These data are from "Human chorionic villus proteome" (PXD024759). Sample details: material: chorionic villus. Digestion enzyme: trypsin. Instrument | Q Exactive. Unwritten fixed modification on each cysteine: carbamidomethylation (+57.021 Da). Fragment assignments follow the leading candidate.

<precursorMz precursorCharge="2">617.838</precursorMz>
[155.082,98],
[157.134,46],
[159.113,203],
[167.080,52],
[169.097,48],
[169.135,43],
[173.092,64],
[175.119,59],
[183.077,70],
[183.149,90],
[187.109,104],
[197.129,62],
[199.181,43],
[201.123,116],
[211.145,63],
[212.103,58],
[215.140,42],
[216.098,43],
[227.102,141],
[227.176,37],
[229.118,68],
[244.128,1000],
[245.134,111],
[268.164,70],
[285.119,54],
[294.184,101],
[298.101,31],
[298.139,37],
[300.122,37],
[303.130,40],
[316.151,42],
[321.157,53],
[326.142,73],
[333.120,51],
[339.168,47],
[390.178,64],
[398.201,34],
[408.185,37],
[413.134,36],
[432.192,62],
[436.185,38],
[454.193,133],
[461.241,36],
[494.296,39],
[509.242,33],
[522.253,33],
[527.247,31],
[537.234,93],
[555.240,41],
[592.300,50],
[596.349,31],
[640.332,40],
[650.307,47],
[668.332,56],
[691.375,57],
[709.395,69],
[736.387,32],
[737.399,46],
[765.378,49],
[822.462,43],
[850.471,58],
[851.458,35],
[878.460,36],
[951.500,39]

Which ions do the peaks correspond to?
  244.128 y_2
  211.145 b_2
  268.164 b_3
  668.332 b_7
  765.378 b_8
  878.460 b_9
  227.102 y_2-17
  650.307 b_7-18
  183.149 a_2
  640.332 a_7
  850.471 a_9
  339.168 int(PGPS)
  454.193 int(PGPSD)
  555.240 int(PGPSDT)

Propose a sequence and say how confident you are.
{"LPGPSDTPILPQ": 0.99}

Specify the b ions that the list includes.
b2, b3, b7, b8 and b9.

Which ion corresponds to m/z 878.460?
The peak at m/z 878.460 is assigned to b_9, which represents the first 9 residues (LPGPSDTPI), charge 1+.